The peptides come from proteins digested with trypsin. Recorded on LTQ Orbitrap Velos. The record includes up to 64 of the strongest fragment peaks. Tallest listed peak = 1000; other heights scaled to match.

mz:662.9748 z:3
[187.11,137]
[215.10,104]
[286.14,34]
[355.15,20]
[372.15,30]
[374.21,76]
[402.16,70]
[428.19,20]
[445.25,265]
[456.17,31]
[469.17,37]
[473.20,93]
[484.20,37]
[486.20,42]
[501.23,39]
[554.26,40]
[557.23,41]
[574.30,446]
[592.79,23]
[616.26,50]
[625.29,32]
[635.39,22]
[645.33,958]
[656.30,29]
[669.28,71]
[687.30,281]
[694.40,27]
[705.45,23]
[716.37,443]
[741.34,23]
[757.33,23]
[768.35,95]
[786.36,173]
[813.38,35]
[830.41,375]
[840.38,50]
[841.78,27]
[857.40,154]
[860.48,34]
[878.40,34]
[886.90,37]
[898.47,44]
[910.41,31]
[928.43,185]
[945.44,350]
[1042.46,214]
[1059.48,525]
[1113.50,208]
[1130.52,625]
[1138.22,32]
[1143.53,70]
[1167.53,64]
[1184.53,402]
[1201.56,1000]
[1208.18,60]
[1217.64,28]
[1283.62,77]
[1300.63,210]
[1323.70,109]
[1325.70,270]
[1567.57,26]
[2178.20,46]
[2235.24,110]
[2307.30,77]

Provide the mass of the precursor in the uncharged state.
The m/z less the proton mass (1.00728), all multiplied by 3, is 1985.903 Da.

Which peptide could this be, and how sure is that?
1. DVASENAVAANDNAAEAAQR: high

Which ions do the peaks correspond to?
- 1201.56: y12
- 645.33: y6
- 1130.52: y11
- 1059.48: y10
- 574.30: y5
- 716.37: y7
- 1184.53: y12-NH3
- 830.41: y8
- 945.44: y9
- 687.30: b7
- 445.25: y4
- 1042.46: y10-NH3
- 1300.63: y13
- 1113.50: y11-NH3
- 928.43: b10
- 786.36: b8
- 857.40: b9
- 187.11: a2
- 215.10: b2
- 768.35: b8-H2O
- 374.21: y3
- 669.28: b7-H2O
- 402.16: internal-ASEN
- 840.38: b9-NH3
- 616.26: b6
- 484.20: b5-H2O
- 813.38: y8-NH3
- 878.40: y18-NH3++
- 286.14: b3
- 372.15: internal-AAND

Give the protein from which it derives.
Uncharacterized protein (LOC112287689, A0A7I4A3M9), residues 709 to 728.

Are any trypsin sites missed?
None present.

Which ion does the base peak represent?
m/z 1201.56 is labelled y12, which refers to the last 12 residues (AANDNAAEAAQR), charge 1+.